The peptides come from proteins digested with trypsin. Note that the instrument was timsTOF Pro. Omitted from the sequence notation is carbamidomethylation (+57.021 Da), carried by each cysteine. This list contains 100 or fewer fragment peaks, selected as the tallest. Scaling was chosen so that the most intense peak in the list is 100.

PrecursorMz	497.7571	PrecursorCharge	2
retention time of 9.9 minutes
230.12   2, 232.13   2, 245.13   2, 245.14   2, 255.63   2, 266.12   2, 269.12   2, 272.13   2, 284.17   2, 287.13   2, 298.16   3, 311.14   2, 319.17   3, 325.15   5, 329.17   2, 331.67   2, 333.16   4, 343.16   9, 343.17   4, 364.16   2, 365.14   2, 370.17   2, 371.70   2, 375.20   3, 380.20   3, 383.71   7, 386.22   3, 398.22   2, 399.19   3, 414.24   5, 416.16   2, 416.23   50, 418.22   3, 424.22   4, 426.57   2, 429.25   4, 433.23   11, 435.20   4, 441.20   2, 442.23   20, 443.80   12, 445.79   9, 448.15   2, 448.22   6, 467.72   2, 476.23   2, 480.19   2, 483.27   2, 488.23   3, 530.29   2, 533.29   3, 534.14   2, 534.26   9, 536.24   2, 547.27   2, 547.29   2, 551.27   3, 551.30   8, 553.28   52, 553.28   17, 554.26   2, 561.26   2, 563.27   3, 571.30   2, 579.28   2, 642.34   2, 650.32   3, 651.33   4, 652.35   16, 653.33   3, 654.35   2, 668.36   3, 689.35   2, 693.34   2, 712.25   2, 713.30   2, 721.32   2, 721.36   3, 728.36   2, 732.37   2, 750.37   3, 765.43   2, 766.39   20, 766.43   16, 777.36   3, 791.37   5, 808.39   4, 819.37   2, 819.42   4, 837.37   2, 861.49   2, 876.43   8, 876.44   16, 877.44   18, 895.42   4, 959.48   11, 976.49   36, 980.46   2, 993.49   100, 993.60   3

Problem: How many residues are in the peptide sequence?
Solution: Residue count: 9.

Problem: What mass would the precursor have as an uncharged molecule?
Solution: With 1.00728 as the proton mass, (m/z − 1.00728) × 2 = 993.500 Da.

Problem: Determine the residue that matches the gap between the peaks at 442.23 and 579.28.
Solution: Spacing 137.05 -> histidine (H), residue mass 137.06.

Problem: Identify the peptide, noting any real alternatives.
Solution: EVNVHPSGR
Assignment confidence: almost certain, 99%

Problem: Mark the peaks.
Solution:
- 319.17: y3
- 325.15: b3-H2O
- 343.16: b3
- 399.19: y4-NH3
- 414.24: a4
- 416.23: y4
- 424.22: b4-H2O
- 433.23: y8²⁺
- 442.23: b4
- 551.30: a5
- 553.28: y5
- 579.28: b5
- 652.35: y6
- 766.39: y7

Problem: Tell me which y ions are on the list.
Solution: y3, y4, y5, y6, y7 and y8.

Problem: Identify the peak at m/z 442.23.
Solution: m/z 442.23, ion b4, the first 4 residues (EVNV), charge 1+.

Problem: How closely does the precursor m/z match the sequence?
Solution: +0.5 ppm, based on a calculated m/z of 497.7569.

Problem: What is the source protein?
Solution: Cytosine-specific methyltransferase (CCNA_01085, A0A0H3C5I3), residues 268 to 276.